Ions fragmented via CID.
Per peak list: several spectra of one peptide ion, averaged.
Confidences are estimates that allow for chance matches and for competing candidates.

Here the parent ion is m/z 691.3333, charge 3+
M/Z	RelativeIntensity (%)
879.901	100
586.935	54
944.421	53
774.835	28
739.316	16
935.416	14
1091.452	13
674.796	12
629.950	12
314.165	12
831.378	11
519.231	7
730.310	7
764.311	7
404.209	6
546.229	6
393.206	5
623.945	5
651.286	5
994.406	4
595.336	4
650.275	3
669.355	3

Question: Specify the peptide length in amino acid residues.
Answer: A total of 19 residues.

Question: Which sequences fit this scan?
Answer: AIEPLAEEKPTENMDGEAK
Assignment confidence: 0.99

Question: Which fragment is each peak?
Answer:
y4: 404.209
y5: 519.231
y6: 650.275
y7: 764.311
y9: 994.406
y10: 1091.452
y10^2: 546.229
y12^2: 674.796
y13^2: 739.316
y14^2: 774.835
y15^2: 831.378
y16^2: 879.901
y16^3: 586.935
y17^2: 944.421
y17^3: 629.950
b3: 314.165
b6: 595.336
y13-18^2: 730.310
y17-18^2: 935.416
b4-18: 393.206